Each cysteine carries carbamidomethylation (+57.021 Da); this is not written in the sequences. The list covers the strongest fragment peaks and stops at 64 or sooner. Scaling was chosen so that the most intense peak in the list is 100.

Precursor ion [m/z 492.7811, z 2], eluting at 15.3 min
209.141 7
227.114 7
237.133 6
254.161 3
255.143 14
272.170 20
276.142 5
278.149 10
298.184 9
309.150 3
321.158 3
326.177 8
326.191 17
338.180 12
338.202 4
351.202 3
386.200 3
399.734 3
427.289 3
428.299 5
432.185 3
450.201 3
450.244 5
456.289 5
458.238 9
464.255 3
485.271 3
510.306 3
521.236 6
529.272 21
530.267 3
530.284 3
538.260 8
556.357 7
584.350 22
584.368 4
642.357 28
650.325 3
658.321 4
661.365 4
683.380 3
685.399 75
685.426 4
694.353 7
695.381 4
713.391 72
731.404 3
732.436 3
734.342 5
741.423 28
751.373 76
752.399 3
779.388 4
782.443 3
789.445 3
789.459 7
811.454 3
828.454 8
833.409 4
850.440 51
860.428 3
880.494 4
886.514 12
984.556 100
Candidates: {"SRVLAGEPR": "99%"}
Modifications: none
Theoretical neutral mass: 983.5512 Da
Organism: Escherichia coli
Neutral mass: 983.548 Da
Residues whose order the peaks leave open: S1-R2, P8-R9
Identified fragments:
227.114,b2-NH3+
254.161,y2-H2O+
255.143,y2-NH3+
272.170,y2+
326.177,b3-NH3+
428.299,a4+
456.289,b4+
458.238,y4+
510.306,b5-NH3+
529.272,y5+
556.357,a6+
584.350,b6+
642.357,y6+
685.399,a7+
695.381,b7-H2O+
713.391,b7+
741.423,y7+
880.494,y8-NH3+
984.556,precursor+

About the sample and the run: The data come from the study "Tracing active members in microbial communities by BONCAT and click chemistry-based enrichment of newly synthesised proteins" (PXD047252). Organisms in this study: Saccharomyces cerevisiae and Escherichia coli str. K-12 substr. W3110. Sample conditions: extract: newly synthesised protein eluate (amino acid-blocked streptavidin beads). Enzyme used for proteolysis: trypsin. The data come from Bruker Daltonics timsTOF series.